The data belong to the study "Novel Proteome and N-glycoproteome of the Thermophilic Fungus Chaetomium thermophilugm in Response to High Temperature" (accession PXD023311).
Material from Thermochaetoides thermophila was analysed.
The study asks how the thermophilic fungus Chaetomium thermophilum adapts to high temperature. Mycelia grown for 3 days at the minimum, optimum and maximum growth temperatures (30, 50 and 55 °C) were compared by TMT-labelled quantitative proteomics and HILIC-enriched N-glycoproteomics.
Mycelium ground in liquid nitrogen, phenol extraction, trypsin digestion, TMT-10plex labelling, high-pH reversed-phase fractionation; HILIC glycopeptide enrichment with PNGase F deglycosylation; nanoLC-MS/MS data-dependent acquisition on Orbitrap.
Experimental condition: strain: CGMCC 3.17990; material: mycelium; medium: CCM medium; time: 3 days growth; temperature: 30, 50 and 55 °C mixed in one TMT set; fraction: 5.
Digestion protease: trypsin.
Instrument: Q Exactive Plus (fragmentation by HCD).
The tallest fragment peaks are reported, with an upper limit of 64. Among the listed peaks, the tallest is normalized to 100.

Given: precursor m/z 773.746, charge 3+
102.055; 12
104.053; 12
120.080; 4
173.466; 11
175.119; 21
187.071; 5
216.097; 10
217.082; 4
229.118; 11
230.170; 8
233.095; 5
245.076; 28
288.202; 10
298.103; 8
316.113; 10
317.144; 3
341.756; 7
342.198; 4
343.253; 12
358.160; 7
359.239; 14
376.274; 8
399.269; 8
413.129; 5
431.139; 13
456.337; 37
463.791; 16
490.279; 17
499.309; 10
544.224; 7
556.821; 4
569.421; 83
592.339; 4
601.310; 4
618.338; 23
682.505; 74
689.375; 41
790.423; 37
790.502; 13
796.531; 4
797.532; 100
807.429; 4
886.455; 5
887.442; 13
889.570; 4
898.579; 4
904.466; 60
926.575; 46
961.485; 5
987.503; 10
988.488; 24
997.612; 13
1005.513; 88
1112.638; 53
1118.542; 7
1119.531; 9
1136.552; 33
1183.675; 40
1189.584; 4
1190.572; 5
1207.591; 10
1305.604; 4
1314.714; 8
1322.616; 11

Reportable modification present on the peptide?
Yes, this peptide has a TMT 6/10/11-plex tag on the N-terminus.

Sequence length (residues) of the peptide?
It contains 19 residues.

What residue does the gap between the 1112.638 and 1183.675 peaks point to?
gap=71.037; residue=alanine (A); residue mass=71.037

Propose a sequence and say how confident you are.
(+229.16)-LIILDEADAMTNTAQMALR
Assignment confidence: 0.99
Also possible: none close

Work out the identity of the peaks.
Imm-E: 102.055
Imm-M: 104.053
y1: 175.119
internal-AD: 187.071
internal-TN: 216.097
internal-DE-CO: 217.082
internal-LD: 229.118
tag ion: 230.170
internal-MT: 233.095
internal-DE: 245.076
y2: 288.202
internal-DEA-H2O: 298.103
internal-DEA: 316.113
internal-TNT: 317.144
b1: 343.253
internal-LDE: 358.160
y3: 359.239
internal-DEAD: 431.139
b2: 456.337
y4: 490.279
b3: 569.421
y5-NH3: 601.310
y5: 618.338
b4: 682.505
y6: 689.375
y7: 790.423
b5: 797.532
y8-H2O: 886.455
y8-NH3: 887.442
a6: 898.579
y8: 904.466
b6: 926.575
y9-H2O: 987.503
y9-NH3: 988.488
b7: 997.612
y9: 1005.513
b8: 1112.638
y10-H2O: 1118.542
y10-NH3: 1119.531
y10: 1136.552
b9: 1183.675
y11-H2O: 1189.584
y11-NH3: 1190.572
y11: 1207.591
b10: 1314.714
y12: 1322.616

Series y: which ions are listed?
y1, y2, y3, y4, y5, y6, y7, y8, y9, y10, y11 and y12.

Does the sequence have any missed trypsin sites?
No.